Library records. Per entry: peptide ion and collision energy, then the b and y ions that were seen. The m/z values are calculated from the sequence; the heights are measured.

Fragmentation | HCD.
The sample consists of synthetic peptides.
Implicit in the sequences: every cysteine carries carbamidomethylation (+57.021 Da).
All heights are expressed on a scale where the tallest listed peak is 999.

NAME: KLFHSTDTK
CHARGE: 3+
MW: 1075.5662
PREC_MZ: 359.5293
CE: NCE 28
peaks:
147.1128 | 926 [y1]
242.1863 | 100 [b2]
248.1605 | 999 [y2]
263.6605 | 93 [b4 2+]
344.6667 | 162 [y6 2+]
363.1874 | 69 [y3]
389.2547 | 49 [b3]
415.2138 | 89 [b7 2+]
418.2009 | 78 [y7 2+]
464.2351 | 117 [y4]
465.7376 | 58 [b8 2+]
474.7429 | 146 [y8 2+]
526.3137 | 54 [b4]
551.2672 | 318 [y5]
688.3260 | 162 [y6]
835.3945 | 42 [y7]

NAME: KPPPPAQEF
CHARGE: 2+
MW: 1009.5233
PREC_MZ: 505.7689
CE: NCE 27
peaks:
166.0863 | 747 [y1]
210.6339 | 9 [b4 2+]
226.1550 | 796 [b2]
259.1603 | 123 [b5 2+]
294.6788 | 73 [b6 2+]
295.1288 | 144 [y2]
323.2078 | 111 [b3]
358.7081 | 203 [b7 2+]
420.2605 | 153 [b4]
423.2294 | 272 [b8 2+]
517.3133 | 31 [b5]
588.3504 | 494 [b6]
591.2773 | 119 [y5]
688.3301 | 269 [y6]
716.4090 | 999 [b7]
785.3828 | 568 [y7]
845.4516 | 678 [b8]
882.4356 | 34 [y8]

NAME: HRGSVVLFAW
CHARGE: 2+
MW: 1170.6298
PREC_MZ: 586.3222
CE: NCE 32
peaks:
205.0972 | 975 [y1]
276.1343 | 371 [y2]
318.6824 | 342 [b6 2+]
375.2245 | 719 [b7 2+]
448.7587 | 519 [b8 2+]
636.3576 | 542 [b6]
749.4417 | 999 [b7]
896.5101 | 460 [b8]
967.5472 | 258 [b9]

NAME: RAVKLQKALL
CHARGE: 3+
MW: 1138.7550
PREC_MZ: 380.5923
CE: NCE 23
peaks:
132.1019 | 345 [y1]
228.1455 | 6 [b2]
228.1581 | 4 [b4 2+]
245.1860 | 40 [y2]
284.7001 | 100 [b5 2+]
286.6920 | 7 [y5 2+]
327.2139 | 105 [b3]
343.2340 | 88 [y6 2+]
348.7294 | 7 [b6 2+]
407.2815 | 10 [y7 2+]
412.7769 | 136 [b7 2+]
444.3181 | 54 [y4]
448.2954 | 304 [b8 2+]
455.3089 | 191 [b4]
492.3342 | 18 [y9 2+]
504.8375 | 999 [b9 2+]
568.3929 | 15 [b5]
572.3766 | 99 [y5]
685.4607 | 41 [y6]
696.4515 | 17 [b6]
813.5557 | 5 [y7]
824.5465 | 14 [b7]

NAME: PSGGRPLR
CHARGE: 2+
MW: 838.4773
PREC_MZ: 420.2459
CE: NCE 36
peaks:
175.1190 | 999 [y1]
371.7196 | 104 [y7 2+]
385.2558 | 388 [y3]
455.2361 | 100 [b5]
742.4318 | 192 [y7]

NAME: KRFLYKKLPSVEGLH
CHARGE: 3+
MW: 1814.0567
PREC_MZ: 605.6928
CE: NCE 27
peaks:
156.0768 | 574 [y1]
269.1608 | 14 [y2]
326.1823 | 52 [y3]
369.6927 | 253 [y7 2+]
418.7607 | 47 [b6 2+]
426.2347 | 30 [y8 2+]
455.2249 | 55 [y4]
482.8082 | 291 [b7 2+]
490.2822 | 48 [y9 2+]
539.3502 | 999 [b8 2+]
554.2933 | 41 [y5]
587.8766 | 25 [b9 2+]
641.3253 | 63 [y6]
708.4191 | 65 [b5]
738.3781 | 680 [y7]
745.4481 | 37 [b12 2+]
773.9589 | 49 [b13 2+]
830.5009 | 245 [b14 2+]
836.5141 | 164 [b6]
851.4622 | 123 [y8]
964.6091 | 68 [b7]
979.5571 | 16 [y9]
1077.6931 | 87 [b8]